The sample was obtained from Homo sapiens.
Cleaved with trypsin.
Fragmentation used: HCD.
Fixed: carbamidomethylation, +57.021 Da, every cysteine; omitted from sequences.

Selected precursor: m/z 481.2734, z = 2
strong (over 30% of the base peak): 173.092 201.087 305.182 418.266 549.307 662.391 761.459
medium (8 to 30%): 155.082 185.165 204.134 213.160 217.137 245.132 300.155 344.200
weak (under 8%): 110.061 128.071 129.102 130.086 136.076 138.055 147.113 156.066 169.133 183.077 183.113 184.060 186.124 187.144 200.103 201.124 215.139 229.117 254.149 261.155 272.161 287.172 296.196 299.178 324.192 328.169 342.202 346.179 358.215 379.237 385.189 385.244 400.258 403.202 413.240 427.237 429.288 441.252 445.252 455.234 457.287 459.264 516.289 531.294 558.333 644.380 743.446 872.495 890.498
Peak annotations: 147.113 y1, 204.134 y2, 305.182 y3, 418.266 y4, 549.307 y5, 662.391 y6, 761.459 y7, 890.498 y8, 201.087 b2, 300.155 b3, 413.240 b4, 129.102 y1-H2O, 130.086 y1-NH3, 186.124 y2-H2O, 287.172 y3-H2O, 400.258 y4-H2O, 201.124 y4-NH3++, 531.294 y5-H2O, 644.380 y6-H2O, 743.446 y7-H2O, 872.495 y8-H2O, 183.077 b2-H2O, 184.060 b2-NH3, 173.092 a2, 272.161 a3, 385.244 a4, 185.165 int. VL-CO, 187.144 int. LT-CO, 213.160 int. VL, 215.139 int. LT, 217.137 int. LM-CO, 229.117 int. Q(+0.98)V, 245.132 int. LM, 328.169 int. MLT-H2O, 342.202 int. Q(+0.98)VL, 344.200 int. VLM, 346.179 int. MLT, 358.215 int. LML, 403.202 int. MLTG, 457.287 int. VLML, 459.264 int. LMLT
Leading candidate: AQ(+0.98)VLMLTGK
Probability: 99%
Elemental formula: C42H76N10O13S
Calculated monoisotopic mass: 960.5314 Da
Matched intensity: 91%
Cleavages seen: 8 of 8
Source protein: Tetratricopeptide repeat protein 5 (TTC5, Q8N0Z6)
Measured neutral mass: 960.532 Da
Order not fixed by the main ion series: none